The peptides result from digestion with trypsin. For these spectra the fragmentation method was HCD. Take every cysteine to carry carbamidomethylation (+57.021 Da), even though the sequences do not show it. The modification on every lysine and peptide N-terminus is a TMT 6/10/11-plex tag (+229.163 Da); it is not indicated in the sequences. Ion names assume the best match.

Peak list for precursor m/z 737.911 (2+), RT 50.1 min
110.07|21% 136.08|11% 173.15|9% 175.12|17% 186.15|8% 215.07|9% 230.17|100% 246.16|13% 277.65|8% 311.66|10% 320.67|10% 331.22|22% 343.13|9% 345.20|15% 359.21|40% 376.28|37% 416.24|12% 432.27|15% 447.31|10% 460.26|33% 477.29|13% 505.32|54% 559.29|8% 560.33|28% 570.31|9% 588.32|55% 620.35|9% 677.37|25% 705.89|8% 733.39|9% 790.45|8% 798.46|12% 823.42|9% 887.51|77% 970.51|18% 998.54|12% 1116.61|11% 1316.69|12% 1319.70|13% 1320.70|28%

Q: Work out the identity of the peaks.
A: cleaved tag at 230.17; a1 at 331.22; b1 at 359.21; y1 at 376.28; a2 at 432.27; b2 at 460.26; y2 at 505.32; a3 at 560.33; b3-18 at 570.31; b3 at 588.32; y3 at 620.35; y4 at 677.37; y5 at 790.45; b5 at 798.46; y6 at 887.51; b7 at 970.51; y7-17 at 998.54; y8 at 1116.61

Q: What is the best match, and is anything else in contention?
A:
1) ETQPLGDEK | 99%

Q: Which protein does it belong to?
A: Titin (clone 1.14, B7Z0I8), residues 2883 to 2891; the same sequence is also encoded elsewhere (other genes: 1).

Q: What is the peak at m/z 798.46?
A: m/z: 798.46 | Ion: b5 | Description: the first 5 residues (ETQPL), charge 1+